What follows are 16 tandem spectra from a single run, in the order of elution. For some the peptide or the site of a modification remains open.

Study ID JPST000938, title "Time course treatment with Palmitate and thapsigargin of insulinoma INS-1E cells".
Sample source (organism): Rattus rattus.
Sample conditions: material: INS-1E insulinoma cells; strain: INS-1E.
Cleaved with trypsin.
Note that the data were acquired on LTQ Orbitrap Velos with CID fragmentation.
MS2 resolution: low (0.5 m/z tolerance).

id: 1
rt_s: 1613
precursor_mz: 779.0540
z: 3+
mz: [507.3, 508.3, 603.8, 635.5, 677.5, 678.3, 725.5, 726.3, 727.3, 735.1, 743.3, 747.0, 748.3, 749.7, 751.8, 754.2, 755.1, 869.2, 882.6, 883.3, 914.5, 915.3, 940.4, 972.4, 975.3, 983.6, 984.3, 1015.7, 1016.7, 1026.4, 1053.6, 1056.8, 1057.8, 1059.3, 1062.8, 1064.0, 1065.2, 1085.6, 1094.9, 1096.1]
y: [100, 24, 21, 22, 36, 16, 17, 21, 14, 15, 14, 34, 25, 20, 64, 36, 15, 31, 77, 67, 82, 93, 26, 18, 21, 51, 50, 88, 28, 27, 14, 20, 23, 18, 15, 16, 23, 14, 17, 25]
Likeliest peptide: [iTRAQ8plex]-SN[Deamidated]GALSTEEREEEM[Oxidation]K[iTRAQ8plex] (65%); [iTRAQ8plex]-SDESDPSLSEVHSRSSRR (5%); other (30%)
Assignments under the best match:
507.3	b2
508.3	b2 M+1
748.3	b5
869.2	b13++
915.3	y13++
972.4	y14++

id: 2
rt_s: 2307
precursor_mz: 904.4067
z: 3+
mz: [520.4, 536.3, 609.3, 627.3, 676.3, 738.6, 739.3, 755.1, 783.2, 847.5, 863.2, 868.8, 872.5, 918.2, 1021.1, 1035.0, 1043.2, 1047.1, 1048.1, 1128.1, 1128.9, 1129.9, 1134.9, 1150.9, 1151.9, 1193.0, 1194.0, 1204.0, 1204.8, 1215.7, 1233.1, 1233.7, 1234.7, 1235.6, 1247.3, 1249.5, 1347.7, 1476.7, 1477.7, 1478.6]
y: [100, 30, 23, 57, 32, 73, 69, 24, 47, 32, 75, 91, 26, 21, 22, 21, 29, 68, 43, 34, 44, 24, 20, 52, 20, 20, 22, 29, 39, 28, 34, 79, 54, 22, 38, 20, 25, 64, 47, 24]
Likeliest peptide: no peptide assigned

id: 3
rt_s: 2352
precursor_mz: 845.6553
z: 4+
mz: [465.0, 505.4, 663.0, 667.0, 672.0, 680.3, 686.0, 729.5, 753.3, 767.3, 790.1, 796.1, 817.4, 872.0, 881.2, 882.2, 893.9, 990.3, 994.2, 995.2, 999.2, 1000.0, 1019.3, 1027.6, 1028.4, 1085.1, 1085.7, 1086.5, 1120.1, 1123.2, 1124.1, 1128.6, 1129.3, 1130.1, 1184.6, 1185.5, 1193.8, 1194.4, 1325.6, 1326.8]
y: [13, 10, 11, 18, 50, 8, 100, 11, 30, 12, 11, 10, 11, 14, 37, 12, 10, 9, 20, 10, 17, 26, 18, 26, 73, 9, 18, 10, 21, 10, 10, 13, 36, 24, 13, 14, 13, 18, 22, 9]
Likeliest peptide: [iTRAQ8plex]-TVM[Oxidation]DGGLESDGPNVTEN[Deamidated]GLEDESRPQRR (85%); other (15%)
Monoisotopic mass: 3378.5901 Da
Cleavages seen: 10 of 27
Assignments:
672.0	y11++
686.0	y18+++
729.5	y12++
767.3	b4
796.1	y21+++ or a5
872.0	y24+++
881.2	b6
882.2	b6 M+1
893.9	y15++
994.2	b7
995.2	b7 M+1
1000.0	y17++
1028.4	y18++
1085.7	y19++
1129.3	y20++
1184.6	y21-H2O++
1193.8	y21++

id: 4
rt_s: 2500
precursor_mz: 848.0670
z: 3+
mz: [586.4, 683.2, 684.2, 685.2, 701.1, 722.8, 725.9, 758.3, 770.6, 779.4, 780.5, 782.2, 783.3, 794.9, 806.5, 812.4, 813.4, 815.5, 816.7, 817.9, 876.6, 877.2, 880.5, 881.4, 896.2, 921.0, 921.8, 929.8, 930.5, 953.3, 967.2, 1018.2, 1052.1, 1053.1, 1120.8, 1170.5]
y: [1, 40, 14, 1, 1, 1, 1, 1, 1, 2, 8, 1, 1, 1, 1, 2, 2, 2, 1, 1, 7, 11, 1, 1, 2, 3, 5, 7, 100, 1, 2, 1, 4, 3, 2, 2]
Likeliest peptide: [iTRAQ8plex]-EM[Dioxidation]SADVVC[Carbamidomethyl]M[Oxidation]SLANVPPGEQR (35%); other (65%)
Assignments:
683.2	y6
929.8	y17++
930.5	b14++
967.2	y9

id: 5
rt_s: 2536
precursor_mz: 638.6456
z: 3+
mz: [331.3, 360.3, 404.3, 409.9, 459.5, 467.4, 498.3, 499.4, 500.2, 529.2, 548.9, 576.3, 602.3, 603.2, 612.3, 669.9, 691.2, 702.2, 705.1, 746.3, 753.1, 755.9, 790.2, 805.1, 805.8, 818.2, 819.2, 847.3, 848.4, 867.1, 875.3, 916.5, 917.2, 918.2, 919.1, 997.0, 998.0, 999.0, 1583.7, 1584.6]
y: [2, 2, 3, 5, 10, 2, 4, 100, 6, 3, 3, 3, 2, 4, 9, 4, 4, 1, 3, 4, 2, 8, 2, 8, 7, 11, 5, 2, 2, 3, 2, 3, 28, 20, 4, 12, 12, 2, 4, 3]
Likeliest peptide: [iTRAQ8plex]-TSPDLVPM[Oxidation]GDW[Dioxidation]TSR (30%); [iTRAQ8plex]-TSPDLVP[Oxidation]MGDW[Dioxidation]TSR (5%); other (65%)
Assignments under the best match:
459.5	b6++
499.4	y8++
548.9	y9++
705.1	b4
753.1	y6
790.2	a5
818.2	b5
819.2	b5 M+1
917.2	b6
918.2	b6 M+1
997.0	y8

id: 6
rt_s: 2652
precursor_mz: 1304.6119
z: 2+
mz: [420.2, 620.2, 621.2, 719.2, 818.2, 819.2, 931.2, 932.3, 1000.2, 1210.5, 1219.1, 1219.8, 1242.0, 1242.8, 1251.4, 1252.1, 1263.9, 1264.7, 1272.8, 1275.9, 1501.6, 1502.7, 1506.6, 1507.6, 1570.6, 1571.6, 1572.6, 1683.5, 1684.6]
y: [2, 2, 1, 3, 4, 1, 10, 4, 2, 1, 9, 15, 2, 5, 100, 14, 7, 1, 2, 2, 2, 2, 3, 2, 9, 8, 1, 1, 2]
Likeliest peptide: [iTRAQ8plex]-DAEVVLC[Carbamidomethyl]GGTESM[Dioxidation]SQSPYSVR (35%); other (65%)
Assignments:
620.2	b3
719.2	b4
931.2	b6
932.3	b6 M+1

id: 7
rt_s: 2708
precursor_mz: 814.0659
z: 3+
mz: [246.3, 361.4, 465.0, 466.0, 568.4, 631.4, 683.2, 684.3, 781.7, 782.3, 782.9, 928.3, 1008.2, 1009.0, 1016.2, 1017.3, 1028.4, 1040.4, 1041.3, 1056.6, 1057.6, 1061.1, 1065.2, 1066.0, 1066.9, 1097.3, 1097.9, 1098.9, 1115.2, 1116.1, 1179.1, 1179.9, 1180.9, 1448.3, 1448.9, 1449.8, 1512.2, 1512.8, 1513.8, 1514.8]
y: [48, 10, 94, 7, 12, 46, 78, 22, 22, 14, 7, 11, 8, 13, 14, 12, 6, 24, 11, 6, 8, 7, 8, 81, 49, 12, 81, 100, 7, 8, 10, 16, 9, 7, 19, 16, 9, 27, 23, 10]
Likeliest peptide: [iTRAQ8plex]-AM[Dioxidation]GNLQIDFADPQRADDAR (35%); other (65%)
Assignments:
246.3	y2
361.4	y3
465.0	y8++
568.4	a3
631.4	y11++
683.2	y18-H2O+++
928.3	y8
1040.4	b16++
1097.9	b17++
1179.9	b8
1180.9	b8 M+1
1512.8	b11
1513.8	b11 M+1

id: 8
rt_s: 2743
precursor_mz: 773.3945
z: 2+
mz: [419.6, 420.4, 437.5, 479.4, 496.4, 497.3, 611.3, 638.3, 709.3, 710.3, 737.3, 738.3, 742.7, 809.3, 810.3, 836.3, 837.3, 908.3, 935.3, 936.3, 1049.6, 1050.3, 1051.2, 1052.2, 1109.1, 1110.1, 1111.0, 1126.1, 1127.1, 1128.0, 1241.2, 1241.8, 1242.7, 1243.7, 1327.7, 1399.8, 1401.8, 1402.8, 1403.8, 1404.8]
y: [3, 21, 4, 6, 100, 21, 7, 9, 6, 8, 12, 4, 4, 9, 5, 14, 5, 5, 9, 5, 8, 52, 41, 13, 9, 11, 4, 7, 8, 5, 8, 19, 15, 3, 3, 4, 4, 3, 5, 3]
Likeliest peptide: [iTRAQ8plex]-DW[Dioxidation]VVVDYGTR (90%)
Monoisotopic mass: 1544.7778 Da
Cleavages seen: 6 of 9
Assignments:
420.4	b1
496.4	y4
497.3	y4 M+1
611.3	y5
638.3	b2
709.3	a3
710.3	y6
737.3	b3
738.3	b3 M+1
809.3	y7
810.3	y7 M+1
836.3	b4
837.3	b4 M+1
908.3	y8
935.3	b5
936.3	b5 M+1
1050.3	b6
1051.2	b6 M+1

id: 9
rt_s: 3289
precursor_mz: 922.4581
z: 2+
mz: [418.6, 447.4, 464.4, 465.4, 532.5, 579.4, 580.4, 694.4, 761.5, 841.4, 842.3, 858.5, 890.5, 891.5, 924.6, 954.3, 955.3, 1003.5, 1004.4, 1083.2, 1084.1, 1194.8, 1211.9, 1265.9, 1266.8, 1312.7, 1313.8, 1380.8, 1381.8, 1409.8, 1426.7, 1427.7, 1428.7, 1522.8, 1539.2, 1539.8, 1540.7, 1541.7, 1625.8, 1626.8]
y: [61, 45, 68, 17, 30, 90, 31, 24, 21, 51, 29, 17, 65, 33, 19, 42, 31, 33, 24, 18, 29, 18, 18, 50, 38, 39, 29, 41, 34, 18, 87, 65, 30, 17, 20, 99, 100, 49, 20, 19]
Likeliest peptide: [iTRAQ8plex]-LNTQEIFDDW[Dioxidation]AR (85%); other (15%)
Monoisotopic mass: 1842.9055 Da
Cleavages seen: 9 of 11
Assignments:
418.6	b1
464.4	y3
465.4	y3 M+1
532.5	b2
579.4	y4
580.4	y4 M+1
694.4	y5
761.5	b4
841.4	y6
842.3	y6 M+1
890.5	b5
891.5	b5 M+1
954.3	y7
955.3	y7 M+1
1003.5	b6
1004.4	b6 M+1
1211.9	y9
1265.9	b8
1266.8	b8 M+1
1312.7	y10
1313.8	y10 M+1
1380.8	b9
1381.8	b9 M+1
1409.8	y11-NH3
1426.7	y11
1427.7	y11 M+1

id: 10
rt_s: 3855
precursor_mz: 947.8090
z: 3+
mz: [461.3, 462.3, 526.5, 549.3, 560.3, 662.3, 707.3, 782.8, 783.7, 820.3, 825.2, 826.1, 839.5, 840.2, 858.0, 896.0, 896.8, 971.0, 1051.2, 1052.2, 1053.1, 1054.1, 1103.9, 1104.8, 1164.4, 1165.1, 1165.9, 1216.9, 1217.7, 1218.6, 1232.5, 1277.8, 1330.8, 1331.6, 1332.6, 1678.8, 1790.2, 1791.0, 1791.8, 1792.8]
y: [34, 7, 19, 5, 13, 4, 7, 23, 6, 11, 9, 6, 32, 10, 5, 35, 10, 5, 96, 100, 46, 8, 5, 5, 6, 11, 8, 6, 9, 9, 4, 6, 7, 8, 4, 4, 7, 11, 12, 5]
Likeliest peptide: [iTRAQ8plex]-RVFIM[Oxidation]DSC[Trioxidation]DELIPEYLNFIR (75%); other (25%)
Assignments:
461.3	b1
462.3	b1 M+1
526.5	y8++
549.3	y4
560.3	b2
662.3	y5
707.3	b3
782.8	b10++
820.3	b4
825.2	y6
826.1	y6 M+1
839.5	b11++
896.0	b12++
1051.2	y8
1164.4	y9
1791.0	b12
1791.8	b12 M+1

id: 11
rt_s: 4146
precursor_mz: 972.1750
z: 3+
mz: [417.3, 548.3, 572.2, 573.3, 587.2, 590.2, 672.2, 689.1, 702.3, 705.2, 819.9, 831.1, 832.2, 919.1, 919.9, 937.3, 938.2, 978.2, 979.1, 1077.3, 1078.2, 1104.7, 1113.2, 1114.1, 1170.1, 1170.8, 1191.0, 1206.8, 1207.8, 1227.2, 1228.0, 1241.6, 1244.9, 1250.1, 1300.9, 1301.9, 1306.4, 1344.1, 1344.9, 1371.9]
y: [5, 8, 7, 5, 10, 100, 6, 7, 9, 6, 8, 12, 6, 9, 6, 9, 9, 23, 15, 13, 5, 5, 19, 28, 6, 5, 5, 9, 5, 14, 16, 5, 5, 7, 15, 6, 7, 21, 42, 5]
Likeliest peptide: NLSFNITEDELK[iTRAQ8plex]EVFEDAVEIR (90%)
Monoisotopic mass: 2913.4914 Da
Cleavages seen: 11 of 21
Assignments:
587.2	y5
672.2	b6-NH3
689.1	b6
702.3	y6
819.9	y11++
831.1	y7
832.2	y7 M+1
919.1	b8 or b13++
978.2	y8
979.1	y8 M+1
1077.3	y9
1078.2	y9 M+1
1114.1	y16++
1170.1	y17++
1191.0	b18-H2O++
1227.2	y18++
1300.9	y19++
1344.1	y20++

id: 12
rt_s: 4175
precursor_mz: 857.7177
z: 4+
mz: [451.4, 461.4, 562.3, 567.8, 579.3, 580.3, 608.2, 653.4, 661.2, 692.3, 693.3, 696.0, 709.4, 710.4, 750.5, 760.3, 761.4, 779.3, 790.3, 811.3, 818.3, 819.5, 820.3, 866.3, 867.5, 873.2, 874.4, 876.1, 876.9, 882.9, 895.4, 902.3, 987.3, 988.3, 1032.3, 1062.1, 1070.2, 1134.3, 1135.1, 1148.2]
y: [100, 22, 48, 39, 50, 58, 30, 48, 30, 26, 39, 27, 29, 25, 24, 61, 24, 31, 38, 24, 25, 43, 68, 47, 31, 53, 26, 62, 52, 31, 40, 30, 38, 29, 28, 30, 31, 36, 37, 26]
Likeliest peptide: [iTRAQ8plex]-NLEVLNFFN[Deamidated]NQIEELPTQISSLQK[iTRAQ8plex] (25%); [iTRAQ8plex]-NLEVLNFFNN[Deamidated]QIEELPTQISSLQK[iTRAQ8plex] (25%); [iTRAQ8plex]-NLEVLNFFNNQIEELPTQ[Deamidated]ISSLQK[iTRAQ8plex] (10%); [iTRAQ8plex]-NLEVLNFFNNQ[Deamidated]IEELPTQISSLQK[iTRAQ8plex] (5%); other (35%)
Assignments under the best match:
579.3	y2
653.4	y9++
661.2	b3
692.3	y3
760.3	b4
761.4	b4 M+1
779.3	y4
866.3	y5
867.5	y5 M+1
873.2	b5
874.4	b5 M+1
895.4	y13++
987.3	b6
988.3	b6 M+1
1062.1	b15++

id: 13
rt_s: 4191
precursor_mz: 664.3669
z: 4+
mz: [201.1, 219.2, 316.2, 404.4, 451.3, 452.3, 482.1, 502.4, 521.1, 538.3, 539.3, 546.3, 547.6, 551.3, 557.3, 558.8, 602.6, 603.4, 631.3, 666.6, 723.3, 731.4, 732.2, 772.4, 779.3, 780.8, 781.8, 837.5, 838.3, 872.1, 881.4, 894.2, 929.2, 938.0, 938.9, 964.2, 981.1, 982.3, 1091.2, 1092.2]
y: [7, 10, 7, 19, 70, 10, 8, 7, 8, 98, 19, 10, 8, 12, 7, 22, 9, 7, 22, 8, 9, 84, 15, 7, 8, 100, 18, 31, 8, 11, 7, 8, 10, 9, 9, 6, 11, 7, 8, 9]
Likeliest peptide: [iTRAQ8plex]-VFQT[Dehydrated]EAELQEVISDLQSK[iTRAQ8plex] (80%); other (20%)
Assignments:
404.4	b1
451.3	y1
452.3	y1 M+1
538.3	y2
539.3	y2 M+1
546.3	b7++
551.3	b2
666.6	y3
731.4	b10++
779.3	y4
780.8	b11++
837.5	b12++
872.1	b13-H2O++
881.4	b13++

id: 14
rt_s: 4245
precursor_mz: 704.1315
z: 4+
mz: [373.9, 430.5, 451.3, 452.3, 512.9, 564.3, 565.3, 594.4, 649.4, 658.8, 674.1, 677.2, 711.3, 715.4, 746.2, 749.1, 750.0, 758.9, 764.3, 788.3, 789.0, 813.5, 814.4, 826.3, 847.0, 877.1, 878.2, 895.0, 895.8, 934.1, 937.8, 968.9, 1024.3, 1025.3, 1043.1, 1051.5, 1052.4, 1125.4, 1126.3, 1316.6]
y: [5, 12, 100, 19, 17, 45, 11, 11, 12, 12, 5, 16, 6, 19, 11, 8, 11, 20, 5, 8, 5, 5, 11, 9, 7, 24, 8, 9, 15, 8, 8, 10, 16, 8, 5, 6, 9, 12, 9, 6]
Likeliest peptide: [iTRAQ8plex]-STAISLFYELSENDLN[Deamidated]FIK[iTRAQ8plex] (75%); [iTRAQ8plex]-STAISLFYELSEN[Deamidated]DLNFIK[iTRAQ8plex] (15%); [iTRAQ8plex]-STAISLFYELSENDLNFIK[iTRAQ8plex] selected as M+1 (5%)
Assignments under the best match:
451.3	y1
452.3	y1 M+1
512.9	b7++
564.3	y2
565.3	y2 M+1
594.4	b8++
649.4	y8++ or a4
658.8	b9++
677.2	b4
711.3	y3
715.4	b10++
746.2	b5-H2O
758.9	b11++
764.3	b5
826.3	y4
895.8	y12++
937.8	b14++
968.9	y13++
1024.3	b7
1025.3	b7 M+1
1043.1	b16-H2O++
1052.4	b16++
1125.4	y16++ or b17++
1316.6	b9

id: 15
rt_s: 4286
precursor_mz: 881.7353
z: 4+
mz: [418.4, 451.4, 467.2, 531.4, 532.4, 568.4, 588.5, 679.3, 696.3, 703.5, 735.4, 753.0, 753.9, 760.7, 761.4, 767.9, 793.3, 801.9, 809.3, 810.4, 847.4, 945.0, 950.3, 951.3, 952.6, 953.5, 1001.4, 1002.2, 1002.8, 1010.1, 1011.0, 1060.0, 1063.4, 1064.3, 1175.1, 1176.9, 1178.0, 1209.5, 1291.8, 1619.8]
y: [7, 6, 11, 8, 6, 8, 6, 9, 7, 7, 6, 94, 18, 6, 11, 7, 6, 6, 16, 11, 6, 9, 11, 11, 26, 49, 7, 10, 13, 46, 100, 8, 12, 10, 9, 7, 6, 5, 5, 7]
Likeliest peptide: none found

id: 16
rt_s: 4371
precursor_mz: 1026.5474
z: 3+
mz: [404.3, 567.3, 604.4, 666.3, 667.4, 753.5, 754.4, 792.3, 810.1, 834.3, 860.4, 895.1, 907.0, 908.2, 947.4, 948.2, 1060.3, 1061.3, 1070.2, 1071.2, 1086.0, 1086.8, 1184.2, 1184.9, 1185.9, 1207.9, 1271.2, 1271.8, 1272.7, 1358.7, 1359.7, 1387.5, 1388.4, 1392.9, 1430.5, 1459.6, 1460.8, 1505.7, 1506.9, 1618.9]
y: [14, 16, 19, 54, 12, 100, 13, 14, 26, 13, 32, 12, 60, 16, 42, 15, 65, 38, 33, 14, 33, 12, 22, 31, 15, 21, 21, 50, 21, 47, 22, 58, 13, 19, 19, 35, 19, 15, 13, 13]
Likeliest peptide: [iTRAQ8plex]-VYVPALIFGQLLTSSNYDD[Dehydrated]DEK[iTRAQ8plex] (35%); [iTRAQ8plex]-VYVPALIFGQLLTSSNYDDD[Dehydrated]EK[iTRAQ8plex] (35%); [iTRAQ8plex]-VYVPALIFGQLLTSSNYDDDE[Dehydrated]K[iTRAQ8plex] (10%); [iTRAQ8plex]-VYVPALIFGQLLTSSNYD[Dehydrated]DDEK[iTRAQ8plex] (5%)
Assignments under the best match:
404.3	b1
567.3	b2
604.4	b8++
666.3	b3
667.4	b3 M+1
753.5	b11++
792.3	y4
810.1	b12++
834.3	b5
860.4	b13++
895.1	b14-H2O++
907.0	y5 or y13++
947.4	b6 or b15++
1070.2	y6
1071.2	y6 M+1
1086.0	b17++
1184.2	y7
1271.2	y8
1358.7	y9
1359.7	y9 M+1
1459.6	y10
1460.8	y10 M+1
1505.7	b11
1506.9	b11 M+1
1618.9	b12